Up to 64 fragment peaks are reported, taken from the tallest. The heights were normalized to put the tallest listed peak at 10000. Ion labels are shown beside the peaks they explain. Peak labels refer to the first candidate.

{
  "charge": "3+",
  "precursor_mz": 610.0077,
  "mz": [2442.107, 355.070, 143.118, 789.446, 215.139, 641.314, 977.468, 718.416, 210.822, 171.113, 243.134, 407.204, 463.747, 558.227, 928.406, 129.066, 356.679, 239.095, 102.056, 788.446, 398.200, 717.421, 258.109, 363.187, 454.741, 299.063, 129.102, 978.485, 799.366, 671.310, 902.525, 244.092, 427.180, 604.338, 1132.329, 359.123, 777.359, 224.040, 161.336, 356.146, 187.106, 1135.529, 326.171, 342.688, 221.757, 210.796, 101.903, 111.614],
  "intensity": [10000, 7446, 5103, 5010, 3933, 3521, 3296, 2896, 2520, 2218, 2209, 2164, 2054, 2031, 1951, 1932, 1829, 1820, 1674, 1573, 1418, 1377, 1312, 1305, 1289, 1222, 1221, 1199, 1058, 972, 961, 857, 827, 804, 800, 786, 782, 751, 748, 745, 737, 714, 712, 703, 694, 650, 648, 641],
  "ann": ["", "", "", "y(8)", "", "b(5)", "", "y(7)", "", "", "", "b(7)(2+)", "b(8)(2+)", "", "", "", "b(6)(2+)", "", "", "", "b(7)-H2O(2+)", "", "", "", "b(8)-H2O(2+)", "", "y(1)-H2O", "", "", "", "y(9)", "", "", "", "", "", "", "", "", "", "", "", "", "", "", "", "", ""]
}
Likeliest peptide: SRPYHATLLAVNSTGLK - probable
Modified residues: none; Error: +0.5 ppm; Species: Bacillus subtilis; Neutral mass: 1827.001 Da

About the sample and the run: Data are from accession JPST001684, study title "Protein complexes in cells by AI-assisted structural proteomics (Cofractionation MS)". The sample was prepared from Bacillus subtilis subsp. subtilis str. 168. Experimental condition: strain: 168. Peptides were generated by digestion with trypsin. The mass spectrometer was Q Exactive.